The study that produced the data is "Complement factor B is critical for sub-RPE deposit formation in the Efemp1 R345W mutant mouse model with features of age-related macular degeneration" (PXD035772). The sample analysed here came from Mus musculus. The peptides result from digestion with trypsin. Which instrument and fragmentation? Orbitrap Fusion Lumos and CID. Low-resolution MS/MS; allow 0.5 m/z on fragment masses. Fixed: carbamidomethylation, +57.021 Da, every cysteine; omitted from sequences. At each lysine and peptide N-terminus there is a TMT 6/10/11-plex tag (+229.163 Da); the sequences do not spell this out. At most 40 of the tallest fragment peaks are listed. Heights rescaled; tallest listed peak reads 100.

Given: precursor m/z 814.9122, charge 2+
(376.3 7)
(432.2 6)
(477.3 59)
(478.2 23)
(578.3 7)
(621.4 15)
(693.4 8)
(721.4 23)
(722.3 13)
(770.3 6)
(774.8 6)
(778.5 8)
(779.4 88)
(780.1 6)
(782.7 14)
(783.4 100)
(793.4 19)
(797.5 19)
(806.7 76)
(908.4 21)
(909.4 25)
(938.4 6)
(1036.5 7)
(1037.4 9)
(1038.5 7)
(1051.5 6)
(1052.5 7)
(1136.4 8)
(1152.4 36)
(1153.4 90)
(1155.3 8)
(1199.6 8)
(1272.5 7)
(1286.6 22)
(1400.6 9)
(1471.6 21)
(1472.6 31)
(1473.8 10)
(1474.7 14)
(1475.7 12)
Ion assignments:
y1+	376.3
y2+	477.3
y2+ M+1	478.2
b3+	578.3
y4+	721.4
y4+ M+1	722.3
b5+	793.4
b6+	908.4
b7+	1037.4
b7+ M+1	1038.5
y7+	1051.5
b8+	1152.4
ID: NSFNTDEDTK, 99%
Modifications: only the fixed ones; Error: +0.2 ppm; Cleavages seen: 6 of 9; Protein match: UTP--glucose-1-phosphate uridylyltransferase (Ugp2, Q91ZJ5); Residues: 163-172; Cleavage: one end was not made by the enzyme